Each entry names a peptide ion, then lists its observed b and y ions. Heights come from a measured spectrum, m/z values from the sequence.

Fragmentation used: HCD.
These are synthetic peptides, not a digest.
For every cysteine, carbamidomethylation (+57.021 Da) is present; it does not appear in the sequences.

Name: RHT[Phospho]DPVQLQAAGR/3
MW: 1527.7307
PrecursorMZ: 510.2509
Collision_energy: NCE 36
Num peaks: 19
175.119 210 y1
232.140 150 y2
294.167 310 b2
295.608 569 b4^2
303.178 250 y3
344.134 260 b5^2
374.215 779 y4
393.668 100 b6^2
457.698 100 b7^2
502.273 859 y5
590.208 999 b4
615.357 949 y6
687.261 130 b5
743.416 739 y7
786.329 460 b6
842.484 50 y8
914.388 140 b7
939.537 50 y9
1027.472 40 b8

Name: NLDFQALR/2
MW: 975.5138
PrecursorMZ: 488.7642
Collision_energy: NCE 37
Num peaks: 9
175.119 290 y1
228.134 180 b2
288.203 70 y2
343.161 60 b3
359.240 190 y3
487.299 210 y4
634.367 749 y5
749.394 999 y6
862.478 60 y7

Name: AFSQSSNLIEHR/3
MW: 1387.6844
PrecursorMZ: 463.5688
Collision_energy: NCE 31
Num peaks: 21
156.593 20 y2^2
175.119 290 y1
219.113 410 b2
277.656 60 y4^2
306.145 60 b3
312.178 679 y2
334.198 50 y5^2
391.219 50 y6^2
434.203 40 b4
434.735 120 y7^2
441.220 999 y3
478.251 330 y8^2
542.281 110 y9^2
554.305 819 y4
585.797 639 y10^2
659.331 20 y11^2
667.389 310 y5
781.432 240 y6
835.394 20 b8
868.464 300 y7
955.496 759 y8

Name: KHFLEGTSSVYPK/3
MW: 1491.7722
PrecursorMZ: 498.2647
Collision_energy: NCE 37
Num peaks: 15
147.113 200 y1
244.166 999 y2
266.161 130 b2
407.229 370 y3
413.230 130 b3
506.297 90 y4
526.314 60 b4
593.329 170 y5
655.356 40 b5
680.361 210 y6
712.378 40 b6
781.409 10 y7
813.425 20 b7
838.430 60 y8
987.489 20 b9

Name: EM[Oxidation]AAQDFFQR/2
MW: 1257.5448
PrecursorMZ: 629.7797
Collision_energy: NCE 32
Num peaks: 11
175.119 210 y1
277.085 200 b2
303.178 150 y2
348.122 120 b3
420.704 30 y6^2
450.246 240 y3
597.314 619 y4
712.341 709 y5
840.400 839 y6
911.437 659 y7
982.474 999 y8

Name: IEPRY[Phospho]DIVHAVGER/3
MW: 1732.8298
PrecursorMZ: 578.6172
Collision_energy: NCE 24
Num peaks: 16
175.119 62 y1
243.134 104 b2
334.677 999 y6^2
361.183 62 y3
384.212 83 y7^2
440.754 541 y8^2
460.251 354 y4
531.289 562 y5
602.282 541 b9^2
637.800 291 b10^2
668.347 354 y6
746.359 625 y12^2
780.366 229 b13^2
854.344 291 b6
967.428 208 b7
1066.497 354 b8

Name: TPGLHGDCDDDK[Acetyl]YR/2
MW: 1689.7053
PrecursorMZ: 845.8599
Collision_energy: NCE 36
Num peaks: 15
175.119 160 y1
199.108 120 b2
256.129 290 b3
508.288 440 y3
623.315 220 y4
661.757 500 y10^2
738.342 280 y5
746.810 40 y12^2
795.336 140 y13^2
853.369 50 y6
1013.399 360 y7
1128.426 190 y8
1185.448 999 y9
1322.507 310 y10
1492.612 50 y12

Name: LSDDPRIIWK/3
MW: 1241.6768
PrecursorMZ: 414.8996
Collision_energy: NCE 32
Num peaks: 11
147.113 200 y1
201.123 110 b2
333.192 130 y2
406.761 999 y6^2
431.177 50 b4
521.788 20 y8^2
559.360 10 y4
565.304 120 y9^2
684.331 30 b6
797.415 100 b7
812.514 70 y6

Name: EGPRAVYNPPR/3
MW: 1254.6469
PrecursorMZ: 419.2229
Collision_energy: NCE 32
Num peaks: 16
175.119 330 y1
185.116 170 y3^2
187.071 10 b2
272.172 290 y2
369.224 999 y3
373.203 30 y6^2
440.225 20 b4
483.267 420 y4
511.262 70 b5
535.299 110 y9^2
563.809 70 y10^2
610.331 260 b6
646.331 160 y5
745.399 70 y6
773.394 140 b7
887.437 40 b8

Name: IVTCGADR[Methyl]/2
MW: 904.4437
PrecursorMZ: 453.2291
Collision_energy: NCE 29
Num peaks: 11
189.135 90 y1
213.160 220 b2
296.629 60 y5^2
304.162 10 y2
314.207 30 b3
347.153 120 y6^2
375.199 20 y3
432.220 250 y4
592.251 210 y5
693.298 999 y6
792.367 130 y7

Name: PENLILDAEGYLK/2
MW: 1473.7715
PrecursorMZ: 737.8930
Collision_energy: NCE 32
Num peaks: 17
147.113 290 y1
227.103 589 b2
260.197 230 y2
341.146 999 b3
423.260 110 y3
454.230 569 b4
480.282 310 y4
567.314 150 b5
609.324 140 y5
680.361 360 y6
795.388 450 y7
908.472 859 y8
1021.556 579 y9
1052.526 30 b10
1134.641 150 y10
1248.683 350 y11
1377.726 140 y12

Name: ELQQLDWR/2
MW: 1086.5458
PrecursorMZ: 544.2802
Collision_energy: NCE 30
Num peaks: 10
175.119 170 y1
243.134 130 b2
361.198 999 y2
371.193 40 b3
423.217 50 y6^2
476.225 500 y3
499.251 20 b4
589.309 490 y4
717.368 829 y5
845.426 519 y6

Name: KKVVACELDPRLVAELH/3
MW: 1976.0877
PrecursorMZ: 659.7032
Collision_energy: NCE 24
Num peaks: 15
129.102 40 b2^2
156.077 110 y1
257.197 30 b2
269.161 40 y2
356.266 20 b3
455.334 10 b4
467.777 999 y8^2
761.888 20 y13^2
811.422 40 y14^2
854.974 40 b15^2
860.956 70 y15^2
911.516 60 b16^2
925.004 30 y16^2
934.547 20 y8
1043.555 260 b9

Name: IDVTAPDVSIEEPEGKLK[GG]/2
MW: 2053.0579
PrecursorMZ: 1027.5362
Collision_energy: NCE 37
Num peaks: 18
229.118 480 b2
261.156 210 y1
328.187 140 b3
374.240 280 y2
429.234 110 b4
500.271 50 b5
502.335 180 y3
559.356 370 y4
688.399 60 y5
712.351 20 b7
785.452 999 y6
914.494 120 y7
1043.537 150 y8
1156.621 70 y9
1243.653 120 y10
1342.721 60 y11
1457.748 30 y12
1554.801 160 y13